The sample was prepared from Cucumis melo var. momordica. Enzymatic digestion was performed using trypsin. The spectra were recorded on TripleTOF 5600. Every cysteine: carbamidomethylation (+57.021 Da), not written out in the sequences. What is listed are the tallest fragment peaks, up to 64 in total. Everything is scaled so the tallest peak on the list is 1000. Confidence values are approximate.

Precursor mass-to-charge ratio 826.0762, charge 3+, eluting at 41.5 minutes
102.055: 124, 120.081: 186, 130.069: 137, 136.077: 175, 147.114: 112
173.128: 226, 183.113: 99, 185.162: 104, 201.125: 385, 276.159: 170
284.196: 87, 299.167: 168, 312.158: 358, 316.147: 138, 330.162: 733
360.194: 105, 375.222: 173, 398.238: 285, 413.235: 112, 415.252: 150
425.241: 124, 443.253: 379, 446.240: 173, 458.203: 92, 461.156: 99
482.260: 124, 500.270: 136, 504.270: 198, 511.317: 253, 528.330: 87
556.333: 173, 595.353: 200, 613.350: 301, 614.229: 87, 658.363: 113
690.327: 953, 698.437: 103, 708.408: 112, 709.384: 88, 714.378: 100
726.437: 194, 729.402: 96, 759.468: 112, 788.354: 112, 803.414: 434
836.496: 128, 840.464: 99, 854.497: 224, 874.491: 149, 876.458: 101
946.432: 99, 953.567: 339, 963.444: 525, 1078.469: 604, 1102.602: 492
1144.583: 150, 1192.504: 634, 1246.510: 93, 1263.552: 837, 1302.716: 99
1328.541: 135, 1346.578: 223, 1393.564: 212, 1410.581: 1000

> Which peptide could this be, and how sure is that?
LSELLGLQVIM(+15.99)ANDCIGEEVEK, probability 0.90

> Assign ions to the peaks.
102.055 -> immonium E, 130.069 -> y2-17^2, 147.114 -> y1, 173.128 -> a2, 183.113 -> b2-18, 201.125 -> b2, 276.159 -> y2, 284.196 -> int. LLG, 312.158 -> b3-18, 330.162 -> b3, 360.194 -> int. VIM(+15.99), 375.222 -> y3, 398.238 -> int. GLQV, 415.252 -> a4, 425.241 -> b4-18, 443.253 -> b4, 504.270 -> y4, 556.333 -> b5, 595.353 -> b6-18, 613.350 -> b6, 690.327 -> y6, 726.437 -> b7, 803.414 -> y7, 836.496 -> b8-18, 854.497 -> b8, 946.432 -> y8-17, 953.567 -> b9, 963.444 -> y8, 1078.469 -> y9, 1192.504 -> y10, 1246.510 -> y11-17, 1263.552 -> y11, 1346.578 -> y12-64, 1393.564 -> y12-17, 1410.581 -> y12